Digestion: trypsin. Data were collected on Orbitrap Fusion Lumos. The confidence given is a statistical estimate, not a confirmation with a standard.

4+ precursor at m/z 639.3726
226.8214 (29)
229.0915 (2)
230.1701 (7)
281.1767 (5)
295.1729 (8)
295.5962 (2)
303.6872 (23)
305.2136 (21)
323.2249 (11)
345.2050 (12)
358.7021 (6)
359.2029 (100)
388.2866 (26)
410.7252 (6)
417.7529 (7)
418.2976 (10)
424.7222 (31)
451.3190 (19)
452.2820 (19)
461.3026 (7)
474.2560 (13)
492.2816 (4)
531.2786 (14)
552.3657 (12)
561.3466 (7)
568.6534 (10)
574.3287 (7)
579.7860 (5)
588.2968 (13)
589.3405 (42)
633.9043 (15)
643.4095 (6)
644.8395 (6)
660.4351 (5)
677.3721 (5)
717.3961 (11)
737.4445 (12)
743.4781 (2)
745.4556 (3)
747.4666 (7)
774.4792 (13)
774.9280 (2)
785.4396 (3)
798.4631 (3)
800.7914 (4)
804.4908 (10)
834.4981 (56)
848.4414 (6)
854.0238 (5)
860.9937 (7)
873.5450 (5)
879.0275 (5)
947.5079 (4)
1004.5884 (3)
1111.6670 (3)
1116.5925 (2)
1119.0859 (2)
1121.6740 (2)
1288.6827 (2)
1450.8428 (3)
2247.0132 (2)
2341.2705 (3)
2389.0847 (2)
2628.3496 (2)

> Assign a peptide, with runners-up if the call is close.
[+304.2071]-FHQMVNNLK[+304.2071]PGQTK[+304.2071] - 99%

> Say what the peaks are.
{"int(NN)": 229.09, "b2^2+": 295.17, "whole tag": 305.21, "b3^2+": 359.20, "y5^2+": 417.75, "b4^2+": 424.72, "y1": 451.32, "b1": 452.28, "b5^2+": 474.26, "b6^2+": 531.28, "y2": 552.37, "a2": 561.35, "b9^3+": 574.33, "b7-NH3^2+": 579.79, "b7^2+": 588.30, "b2": 589.34, "y6^2+": 633.90, "b8^2+": 644.84, "int(NLK[+304.2071])": 660.44, "b3": 717.40, "y4": 737.44, "y8^2+": 747.47, "int(NNLK[+304.2071])": 774.48, "y9^2+": 804.49, "y5": 834.50, "b4": 848.44, "y10^2+": 854.02, "b9^2+": 860.99, "b5": 947.51, "b8": 1288.68}

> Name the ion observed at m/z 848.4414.
It is b4 at m/z 848.4414: the first 4 residues (FHQM), charge 1+.

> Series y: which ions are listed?
y1, y2, y4, y5, y6, y8, y9 and y10.

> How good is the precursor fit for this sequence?
Theoretical m/z 639.3741; mass error -2.3 ppm.